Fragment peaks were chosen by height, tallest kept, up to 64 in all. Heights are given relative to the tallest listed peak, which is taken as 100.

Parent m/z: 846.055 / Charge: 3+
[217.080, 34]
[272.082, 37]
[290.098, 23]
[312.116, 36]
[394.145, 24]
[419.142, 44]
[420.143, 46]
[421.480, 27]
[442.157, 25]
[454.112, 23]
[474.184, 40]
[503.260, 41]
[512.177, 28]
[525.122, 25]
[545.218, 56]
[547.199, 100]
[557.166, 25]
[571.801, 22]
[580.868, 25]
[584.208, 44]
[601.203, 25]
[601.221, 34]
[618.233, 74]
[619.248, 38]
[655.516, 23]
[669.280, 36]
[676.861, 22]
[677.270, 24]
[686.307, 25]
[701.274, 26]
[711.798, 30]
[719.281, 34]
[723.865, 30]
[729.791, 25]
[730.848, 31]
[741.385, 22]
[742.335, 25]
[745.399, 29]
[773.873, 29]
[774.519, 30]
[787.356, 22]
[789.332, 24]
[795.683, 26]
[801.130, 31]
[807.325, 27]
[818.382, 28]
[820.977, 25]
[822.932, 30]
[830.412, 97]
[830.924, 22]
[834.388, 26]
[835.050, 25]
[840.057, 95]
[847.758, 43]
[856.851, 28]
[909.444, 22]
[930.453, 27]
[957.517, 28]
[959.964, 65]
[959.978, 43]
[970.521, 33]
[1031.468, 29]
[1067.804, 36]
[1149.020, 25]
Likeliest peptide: SSDEQATSALSAMDGQDLNGRNIR (90%)
Molecular formula: C99H166N34O42S
Monoisotopic mass: 2535.1620 Da
Explained intensity: 32%
Backbone bonds with an ion: 9 of 23
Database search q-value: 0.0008
Organism: Cicer arietinum
Specificity: one end was not made by the enzyme
Assigned peaks:
547.20  b5
830.41  y15^2
840.06  precursor-18^3
618.23  b6
419.14  b4
959.98  y18^2
272.08  b3-18
719.28  b7
773.87  y14^2
957.52  y8
701.27  b7-18
601.20  b6-17
290.10  b3
909.44  y17^2
571.80  y10^2

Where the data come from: MS instrument: timsTOF Pro.